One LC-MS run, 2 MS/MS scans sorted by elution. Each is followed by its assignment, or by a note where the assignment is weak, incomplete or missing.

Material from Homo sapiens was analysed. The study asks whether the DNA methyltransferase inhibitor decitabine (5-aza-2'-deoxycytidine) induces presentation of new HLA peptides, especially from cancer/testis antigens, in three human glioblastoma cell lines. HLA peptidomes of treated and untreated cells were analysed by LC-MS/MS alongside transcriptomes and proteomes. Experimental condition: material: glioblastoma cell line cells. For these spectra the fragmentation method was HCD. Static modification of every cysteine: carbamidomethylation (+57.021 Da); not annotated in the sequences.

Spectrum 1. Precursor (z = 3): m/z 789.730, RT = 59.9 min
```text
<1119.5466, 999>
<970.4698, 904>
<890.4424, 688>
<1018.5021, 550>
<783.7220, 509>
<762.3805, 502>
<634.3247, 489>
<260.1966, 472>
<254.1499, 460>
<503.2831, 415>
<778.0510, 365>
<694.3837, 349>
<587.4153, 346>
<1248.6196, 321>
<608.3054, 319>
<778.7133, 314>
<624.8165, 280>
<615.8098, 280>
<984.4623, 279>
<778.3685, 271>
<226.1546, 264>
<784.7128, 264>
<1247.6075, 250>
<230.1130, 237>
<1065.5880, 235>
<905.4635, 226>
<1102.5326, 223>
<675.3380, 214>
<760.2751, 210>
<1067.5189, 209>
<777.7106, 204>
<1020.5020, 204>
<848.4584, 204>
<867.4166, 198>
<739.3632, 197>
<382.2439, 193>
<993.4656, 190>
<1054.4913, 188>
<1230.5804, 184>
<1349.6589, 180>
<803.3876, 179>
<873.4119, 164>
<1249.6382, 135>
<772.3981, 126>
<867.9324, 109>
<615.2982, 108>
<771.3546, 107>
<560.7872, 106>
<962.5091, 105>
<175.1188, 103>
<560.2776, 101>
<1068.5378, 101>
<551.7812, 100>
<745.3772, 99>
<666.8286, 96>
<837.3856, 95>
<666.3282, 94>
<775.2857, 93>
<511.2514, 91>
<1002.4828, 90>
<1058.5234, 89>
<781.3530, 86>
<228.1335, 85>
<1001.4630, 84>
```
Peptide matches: {"GPVKPTGGPGGGGTQTQQQMNQ[Deamidated]LK": "low, 60%", "GPVKPTGGPGGGGTQTQQQMN[Deamidated]QLK": "low, 40%"}
Fragment annotation, assuming the first: [(260.1966, "y2 +LK"), (503.2831, "y4 +NQ[Deamidated]"), (634.3247, "y5 +M"), (762.3805, "y6 +Q"), (890.4424, "y7 +Q"), (1018.5021, "y8 +Q"), (1119.5466, "y9 +T"), (560.2776, "y9++"), (1247.6075, "y10 +Q"), (837.3856, "y16++"), (993.4656, "y20++"), (254.1499, "b3 +GPV"), (382.2439, "b4 +K"), (694.3837, "b8"), (848.4584, "b10 +PG"), (962.5091, "b12 +GG"), (560.7872, "b14++ +GT"), (1248.6196, "b15 +Q"), (624.8165, "b15++"), (1349.6589, "b16 +T"), (675.3380, "b16++"), (739.3632, "b17++ +Q"), (803.3876, "b18++ +Q"), (867.4166, "b19++ +Q"), (1054.4913, "b22++ +MNQ[Deamidated]"), (873.4119, "y7-NH3"), (1001.4630, "y8-NH3"), (1102.5326, "y9-NH3"), (1230.5804, "y10-NH3"), (615.2982, "y10-H2O++"), (984.4623, "y20-H2O++"), (1002.4828, "b13-NH3"), (551.7812, "b14-H2O++"), (615.8098, "b15-H2O++"), (666.3282, "b16-H2O++"), (666.8286, "b16-NH3++"), (226.1546, "a3"), (783.7220, "parent-H2O+++"), (230.1130, "TQ internal")]

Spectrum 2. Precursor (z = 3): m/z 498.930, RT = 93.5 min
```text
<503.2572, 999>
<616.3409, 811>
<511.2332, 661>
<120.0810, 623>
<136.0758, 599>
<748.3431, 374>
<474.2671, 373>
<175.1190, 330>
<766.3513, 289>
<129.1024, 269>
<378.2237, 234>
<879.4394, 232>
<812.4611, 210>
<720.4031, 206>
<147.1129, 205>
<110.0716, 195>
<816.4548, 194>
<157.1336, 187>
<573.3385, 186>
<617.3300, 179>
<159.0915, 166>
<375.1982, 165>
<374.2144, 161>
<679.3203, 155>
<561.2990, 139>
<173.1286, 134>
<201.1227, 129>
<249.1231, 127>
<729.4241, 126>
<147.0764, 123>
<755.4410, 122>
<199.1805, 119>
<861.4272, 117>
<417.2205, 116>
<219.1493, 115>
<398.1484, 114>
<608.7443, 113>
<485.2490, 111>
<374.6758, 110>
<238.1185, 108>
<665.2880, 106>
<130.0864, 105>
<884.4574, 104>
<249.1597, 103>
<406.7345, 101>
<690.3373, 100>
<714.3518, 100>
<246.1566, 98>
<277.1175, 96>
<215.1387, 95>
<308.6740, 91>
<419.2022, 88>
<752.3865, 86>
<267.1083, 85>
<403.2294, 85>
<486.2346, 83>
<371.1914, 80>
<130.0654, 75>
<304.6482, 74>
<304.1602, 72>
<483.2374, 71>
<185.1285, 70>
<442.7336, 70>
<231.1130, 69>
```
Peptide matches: {"HEMLPASLIQAQ[Deamidated]R": "fairly high, 95%"}
Fragment annotation: [(175.1190, "y1 +R"), (304.1602, "y2 +Q[Deamidated]"), (375.1982, "y3 +A"), (503.2572, "y4 +Q"), (616.3409, "y5 +I"), (308.6740, "y5++"), (729.4241, "y6 +L"), (816.4548, "y7 +S"), (267.1083, "b2 +HE"), (398.1484, "b3 +M"), (511.2332, "b4 +L"), (304.6482, "b5++ +P"), (679.3203, "b6 +A"), (766.3513, "b7 +S"), (879.4394, "b8 +L"), (485.2490, "y4-H2O"), (486.2346, "y4-NH3"), (748.3431, "b7-H2O"), (374.6758, "b7-H2O++"), (861.4272, "b8-H2O"), (483.2374, "a4"), (173.1286, "SL-CO internal"), (201.1227, "SL internal"), (110.0716, "imm(H)")]